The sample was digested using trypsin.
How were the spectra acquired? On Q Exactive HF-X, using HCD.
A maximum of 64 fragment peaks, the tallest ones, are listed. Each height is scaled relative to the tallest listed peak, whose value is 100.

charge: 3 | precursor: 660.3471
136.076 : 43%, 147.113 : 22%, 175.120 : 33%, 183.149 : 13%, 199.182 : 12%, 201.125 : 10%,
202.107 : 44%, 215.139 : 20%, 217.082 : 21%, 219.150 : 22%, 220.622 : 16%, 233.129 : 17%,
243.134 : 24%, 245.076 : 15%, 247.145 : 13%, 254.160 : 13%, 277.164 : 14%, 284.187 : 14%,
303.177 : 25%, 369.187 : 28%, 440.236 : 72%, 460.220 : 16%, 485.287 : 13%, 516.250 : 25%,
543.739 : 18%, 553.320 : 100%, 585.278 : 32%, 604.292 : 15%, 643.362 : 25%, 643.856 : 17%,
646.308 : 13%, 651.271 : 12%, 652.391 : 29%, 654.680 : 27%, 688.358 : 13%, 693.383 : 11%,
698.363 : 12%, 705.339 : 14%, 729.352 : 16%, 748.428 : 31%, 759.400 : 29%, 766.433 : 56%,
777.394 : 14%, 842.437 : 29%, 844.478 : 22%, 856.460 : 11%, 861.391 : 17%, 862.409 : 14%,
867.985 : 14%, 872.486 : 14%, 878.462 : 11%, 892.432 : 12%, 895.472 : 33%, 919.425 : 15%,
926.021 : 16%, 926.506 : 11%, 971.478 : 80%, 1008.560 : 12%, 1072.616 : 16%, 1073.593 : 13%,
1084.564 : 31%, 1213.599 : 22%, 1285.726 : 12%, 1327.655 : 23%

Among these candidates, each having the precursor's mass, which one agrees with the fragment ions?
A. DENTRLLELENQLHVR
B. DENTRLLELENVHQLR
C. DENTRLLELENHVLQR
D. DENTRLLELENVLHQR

Option D, DENTRLLELENVLHQR.

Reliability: confident, 99%
Assignments:
175.12,y1
303.18,y2
440.24,y3
220.62,y3++
553.32,y4
277.16,y4++
652.39,y5
766.43,y6
895.47,y7
1008.56,y8
867.99,y14++
245.08,b2
729.35,b6
842.44,b7
971.48,b8
1084.56,b9
1213.60,b10
1327.66,b11
217.08,a2
215.14,internal-LE-CO
243.13,internal-LE
485.29,internal-NTRL